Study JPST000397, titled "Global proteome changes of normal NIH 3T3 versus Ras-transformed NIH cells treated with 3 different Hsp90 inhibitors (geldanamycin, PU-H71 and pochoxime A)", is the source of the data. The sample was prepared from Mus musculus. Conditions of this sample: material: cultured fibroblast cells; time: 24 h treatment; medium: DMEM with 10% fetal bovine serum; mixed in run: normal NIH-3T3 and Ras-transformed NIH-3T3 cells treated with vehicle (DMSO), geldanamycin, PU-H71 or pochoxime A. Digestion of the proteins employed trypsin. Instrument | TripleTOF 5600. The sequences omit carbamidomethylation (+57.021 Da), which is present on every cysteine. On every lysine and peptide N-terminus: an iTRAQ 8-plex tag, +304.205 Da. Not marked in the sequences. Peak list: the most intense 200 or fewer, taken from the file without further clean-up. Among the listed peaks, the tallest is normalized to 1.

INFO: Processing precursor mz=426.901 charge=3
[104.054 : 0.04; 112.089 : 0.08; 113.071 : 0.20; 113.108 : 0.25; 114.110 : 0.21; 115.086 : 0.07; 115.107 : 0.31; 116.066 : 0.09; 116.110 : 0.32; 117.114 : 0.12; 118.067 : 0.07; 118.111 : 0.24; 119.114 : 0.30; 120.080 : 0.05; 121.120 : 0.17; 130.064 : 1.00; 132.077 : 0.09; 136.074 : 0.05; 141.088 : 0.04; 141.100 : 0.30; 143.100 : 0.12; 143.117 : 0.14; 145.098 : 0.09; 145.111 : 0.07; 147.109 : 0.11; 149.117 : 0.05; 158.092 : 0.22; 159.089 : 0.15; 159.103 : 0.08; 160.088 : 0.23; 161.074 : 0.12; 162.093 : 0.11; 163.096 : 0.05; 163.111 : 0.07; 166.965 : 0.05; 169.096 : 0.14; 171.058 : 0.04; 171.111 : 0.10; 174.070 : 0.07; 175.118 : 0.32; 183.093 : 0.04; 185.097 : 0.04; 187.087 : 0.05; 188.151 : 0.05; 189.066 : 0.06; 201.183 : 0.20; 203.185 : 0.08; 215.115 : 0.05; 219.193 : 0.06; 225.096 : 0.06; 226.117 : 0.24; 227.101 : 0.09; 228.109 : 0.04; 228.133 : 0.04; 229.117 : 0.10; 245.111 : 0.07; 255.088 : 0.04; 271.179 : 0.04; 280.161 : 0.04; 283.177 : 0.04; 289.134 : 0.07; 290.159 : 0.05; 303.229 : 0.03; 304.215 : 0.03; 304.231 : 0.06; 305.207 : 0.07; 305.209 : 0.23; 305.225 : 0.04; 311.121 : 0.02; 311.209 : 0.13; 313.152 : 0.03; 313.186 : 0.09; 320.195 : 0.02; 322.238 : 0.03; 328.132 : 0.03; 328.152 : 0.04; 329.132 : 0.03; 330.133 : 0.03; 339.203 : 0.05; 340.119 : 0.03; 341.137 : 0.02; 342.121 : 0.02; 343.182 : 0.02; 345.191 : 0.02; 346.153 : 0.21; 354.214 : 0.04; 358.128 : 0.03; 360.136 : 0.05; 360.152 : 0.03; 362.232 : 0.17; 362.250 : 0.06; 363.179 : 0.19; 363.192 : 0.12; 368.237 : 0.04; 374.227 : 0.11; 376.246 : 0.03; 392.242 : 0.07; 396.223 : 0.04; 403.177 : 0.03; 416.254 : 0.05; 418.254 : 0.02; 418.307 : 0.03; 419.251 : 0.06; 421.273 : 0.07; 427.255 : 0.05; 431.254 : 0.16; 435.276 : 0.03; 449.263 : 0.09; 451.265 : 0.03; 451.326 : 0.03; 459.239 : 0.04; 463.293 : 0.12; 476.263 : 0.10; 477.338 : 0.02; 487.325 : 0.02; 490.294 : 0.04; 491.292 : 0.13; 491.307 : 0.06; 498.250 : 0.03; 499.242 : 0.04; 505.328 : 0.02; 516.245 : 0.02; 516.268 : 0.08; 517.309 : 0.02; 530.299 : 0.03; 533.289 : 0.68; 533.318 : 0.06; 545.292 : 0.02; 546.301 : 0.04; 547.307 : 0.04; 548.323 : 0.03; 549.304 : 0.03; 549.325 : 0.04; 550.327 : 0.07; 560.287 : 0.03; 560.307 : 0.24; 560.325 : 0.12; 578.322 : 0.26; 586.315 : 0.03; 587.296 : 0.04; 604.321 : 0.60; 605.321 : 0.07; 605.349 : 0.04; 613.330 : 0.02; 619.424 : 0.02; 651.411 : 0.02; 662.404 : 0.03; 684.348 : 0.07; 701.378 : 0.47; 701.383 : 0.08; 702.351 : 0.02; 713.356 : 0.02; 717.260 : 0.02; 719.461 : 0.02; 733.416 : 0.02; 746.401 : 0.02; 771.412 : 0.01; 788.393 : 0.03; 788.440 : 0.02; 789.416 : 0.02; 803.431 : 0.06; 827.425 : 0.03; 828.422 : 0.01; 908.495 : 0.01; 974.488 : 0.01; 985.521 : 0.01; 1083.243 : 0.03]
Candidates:
* WSPAGIGMR [very strong]
Modified residues: only the fixed ones
Theoretical neutral mass: 1277.6857 Da
Explained intensity: 44%
Bond coverage: 7 of 8
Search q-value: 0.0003
From protein: Neuropilin-2 (Nrp2, O35375)
Position in protein: 578-586
Organism: Mus musculus
Measured neutral mass: 1277.681 Da
Ion assignments: 533.29 is y5; 604.32 is y6; 701.38 is y7; 116.11 is reporter; 175.12 is y1; 115.11 is reporter; 119.11 is reporter; 578.32 is b2; 113.11 is reporter; 118.11 is reporter; 226.12 is int PAG; 560.31 is b2-H2O; 305.21 is tag ion; 158.09 is y1-NH3; 114.11 is reporter; 346.15 is y3-NH3; 363.18 is y3; 121.12 is reporter; 159.09 is immonium W; 491.29 is b1; 117.11 is reporter; 463.29 is a1; 476.26 is y4; 550.33 is a2; 684.35 is y7-NH3; 605.32 is y6 13C; 289.13 is y2-NH3; 803.43 is b5; 339.20 is int PAGI; 587.30 is y6-NH3; 228.13 is int GIG; 104.05 is immonium M; 396.22 is int PAGIG; 459.24 is y4-NH3; 313.15 is int SPAG